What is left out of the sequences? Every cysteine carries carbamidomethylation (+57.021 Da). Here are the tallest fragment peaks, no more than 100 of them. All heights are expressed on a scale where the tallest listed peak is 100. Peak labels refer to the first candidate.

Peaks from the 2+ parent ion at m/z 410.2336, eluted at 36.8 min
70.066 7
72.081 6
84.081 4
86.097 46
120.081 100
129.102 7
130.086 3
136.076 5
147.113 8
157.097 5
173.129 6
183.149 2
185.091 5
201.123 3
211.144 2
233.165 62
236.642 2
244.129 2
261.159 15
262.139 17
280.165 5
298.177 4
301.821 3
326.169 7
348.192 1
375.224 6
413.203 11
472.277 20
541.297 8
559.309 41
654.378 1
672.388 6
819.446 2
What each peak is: [(120.081, "imm. F"), (233.165, "a2"), (86.097, "imm. L/I"), (559.309, "y5"), (472.277, "y4"), (262.139, "y2"), (261.159, "b2"), (413.203, "internal SPLD"), (541.297, "y5-18"), (147.113, "y1"), (326.169, "internal PLD"), (70.066, "imm. P"), (129.102, "y1-18"), (375.224, "y3"), (672.388, "y6"), (173.129, "internal LS-28"), (280.165, "internal LSP-18"), (185.091, "internal SP"), (157.097, "internal SP-28"), (84.081, "imm. K-17"), (298.177, "internal LSP"), (130.086, "y1-17"), (201.123, "internal LS"), (211.144, "internal PL"), (183.149, "internal PL-28"), (236.642, "y4^2"), (244.129, "y2-18"), (654.378, "y6-18"), (348.192, "b3")]
Best candidate: FLSPLDK
Probability: 99%
Elemental formula: C39H62N8O11
Mass error: -1.4 ppm
Intensity explained: 96%
Bonds covered: 6 of 6
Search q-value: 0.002
Termini: one end was not made by the enzyme

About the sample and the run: The sample was taken from Sordaria macrospora. Sample conditions: strain: R19027 (wild type); genotype: wild type; genome: PRJNA391581; material: mycelium; time: 7 days; medium: BMM liquid medium; method: trypsin digestion, pH 8. enzyme=trypsin.